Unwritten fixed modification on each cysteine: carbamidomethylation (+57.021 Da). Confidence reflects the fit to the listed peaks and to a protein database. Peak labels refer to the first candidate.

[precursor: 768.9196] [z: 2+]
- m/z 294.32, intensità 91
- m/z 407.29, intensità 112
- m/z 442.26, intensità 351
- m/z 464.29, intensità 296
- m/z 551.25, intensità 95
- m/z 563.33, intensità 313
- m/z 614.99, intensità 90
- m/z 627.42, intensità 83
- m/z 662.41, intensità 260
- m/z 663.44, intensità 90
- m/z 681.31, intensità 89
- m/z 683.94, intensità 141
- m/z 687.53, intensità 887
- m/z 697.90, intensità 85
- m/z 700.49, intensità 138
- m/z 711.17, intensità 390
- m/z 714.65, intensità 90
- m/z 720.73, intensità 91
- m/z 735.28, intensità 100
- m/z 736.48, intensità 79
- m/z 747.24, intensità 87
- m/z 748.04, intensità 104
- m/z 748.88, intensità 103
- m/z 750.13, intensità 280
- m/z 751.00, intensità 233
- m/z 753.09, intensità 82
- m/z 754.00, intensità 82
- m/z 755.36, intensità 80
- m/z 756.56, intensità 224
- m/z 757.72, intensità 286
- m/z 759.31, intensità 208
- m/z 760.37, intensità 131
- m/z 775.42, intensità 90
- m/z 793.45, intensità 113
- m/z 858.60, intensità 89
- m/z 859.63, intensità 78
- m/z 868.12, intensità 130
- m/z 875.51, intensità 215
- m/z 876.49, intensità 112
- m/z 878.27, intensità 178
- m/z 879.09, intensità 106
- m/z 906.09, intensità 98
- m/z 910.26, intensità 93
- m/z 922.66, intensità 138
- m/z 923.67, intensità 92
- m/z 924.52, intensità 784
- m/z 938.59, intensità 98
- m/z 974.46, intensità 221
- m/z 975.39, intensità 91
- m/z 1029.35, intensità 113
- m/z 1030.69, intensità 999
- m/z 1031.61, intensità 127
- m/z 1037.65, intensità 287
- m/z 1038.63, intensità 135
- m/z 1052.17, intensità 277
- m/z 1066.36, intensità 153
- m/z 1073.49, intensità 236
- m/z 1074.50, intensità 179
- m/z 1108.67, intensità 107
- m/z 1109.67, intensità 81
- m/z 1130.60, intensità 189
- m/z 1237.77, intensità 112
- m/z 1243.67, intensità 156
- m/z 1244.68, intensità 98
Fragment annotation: 294.32 y2; 407.29 y3; 464.29 y4; 563.33 y5; 662.41 y6; 775.42 y7; 922.66 y8; 1037.65 y9; 1108.67 y10; 1237.77 y11; 683.94 y12++; 875.51 b8; 974.46 b9; 1073.49 b10; 1130.60 b11; 1243.67 b12; 663.44 y6 iso1; 876.49 b8 iso1; 923.67 y8 iso1; 975.39 b9 iso1; 1038.63 y9 iso1; 1074.50 b10 iso1; 1109.67 y10 iso1; 1244.68 b12 iso1
Peptide call: AVEEADFLVVGIFK
How sure: near certain
Runners-up: none close
PTMs: none | Elemental formula: C73H113N15O21 | Precursor mass error: +0.7 ppm | Bonds covered: 11 of 13 | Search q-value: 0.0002 | Precursor neutral mass: 1535.825 Da | Residues the ladder does not order: A1-V2, F13-K14

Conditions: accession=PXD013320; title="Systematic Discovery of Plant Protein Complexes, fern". The specimen is from Ceratopteris richardii. The sample: run type: fraction series; material: frond extract; extract: native extract, size exclusion chromatography. The protein sample was treated with trypsin for digestion. Instrument = Orbitrap Fusion. MS2 resolution: low (0.5 m/z tolerance).